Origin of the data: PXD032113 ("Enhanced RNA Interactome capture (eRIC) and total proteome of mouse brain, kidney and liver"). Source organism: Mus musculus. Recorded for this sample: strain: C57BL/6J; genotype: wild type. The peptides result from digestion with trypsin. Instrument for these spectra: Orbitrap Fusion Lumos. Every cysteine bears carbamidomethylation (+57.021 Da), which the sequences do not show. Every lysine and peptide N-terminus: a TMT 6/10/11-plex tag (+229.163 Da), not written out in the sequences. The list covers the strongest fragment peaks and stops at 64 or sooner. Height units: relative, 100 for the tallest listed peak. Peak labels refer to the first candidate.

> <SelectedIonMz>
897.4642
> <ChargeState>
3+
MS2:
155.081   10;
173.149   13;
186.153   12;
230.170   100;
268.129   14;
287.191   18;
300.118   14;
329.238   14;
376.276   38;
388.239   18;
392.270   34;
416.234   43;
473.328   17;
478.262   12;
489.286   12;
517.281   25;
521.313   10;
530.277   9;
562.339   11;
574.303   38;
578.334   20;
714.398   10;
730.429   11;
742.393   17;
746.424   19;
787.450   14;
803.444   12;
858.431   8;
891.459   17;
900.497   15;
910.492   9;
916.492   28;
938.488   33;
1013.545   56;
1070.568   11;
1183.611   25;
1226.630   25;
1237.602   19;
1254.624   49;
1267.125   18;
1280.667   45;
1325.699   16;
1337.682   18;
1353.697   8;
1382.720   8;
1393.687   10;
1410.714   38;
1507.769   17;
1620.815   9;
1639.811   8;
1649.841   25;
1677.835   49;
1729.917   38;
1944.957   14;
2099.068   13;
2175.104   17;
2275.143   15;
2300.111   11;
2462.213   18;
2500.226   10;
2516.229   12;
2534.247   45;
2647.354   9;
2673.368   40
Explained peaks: 376.276 (y1), 562.339 (y3), 746.424 (y5), 803.444 (y6), 916.492 (y7), 1013.545 (y8), 1070.568 (y9), 1183.611 (y10), 1280.667 (y11), 1337.682 (y12), 2275.143 (y22), 287.191 (b1), 416.234 (b2), 517.281 (b3), 574.303 (b4), 742.393 (b6), 478.262 (b8(2+)), 1254.624 (b11), 1353.697 (b12), 1410.714 (b13), 1507.769 (b14), 1620.815 (b15), 1677.835 (b16), 1944.957 (b19), 2099.068 (y20-H2O), 938.488 (b8-NH3), 1237.602 (b11-NH3), 1393.687 (b13-NH3), 388.239 (a2), 489.286 (a3), 714.398 (a6), 1226.630 (a11), 1325.699 (a12), 1382.720 (a13), 1649.841 (a16), 891.459 (precursor-H2O(3+)), 155.081 (int. GP), 268.129 (int. GPP[+15.9949]), 300.118 (int. P[+15.9949]GE), 230.170 (intact tag)
Candidate: GETGPAGRP[+15.9949]GEVGPP[+15.9949]GPP[+15.9949]GP[+15.9949]AGEK (55%); GETGPAGRP[+15.9949]GEVGPP[+15.9949]GP[+15.9949]P[+15.9949]GPAGEK (10%); anything else (35%)
Neutral mass: 2689.371 Da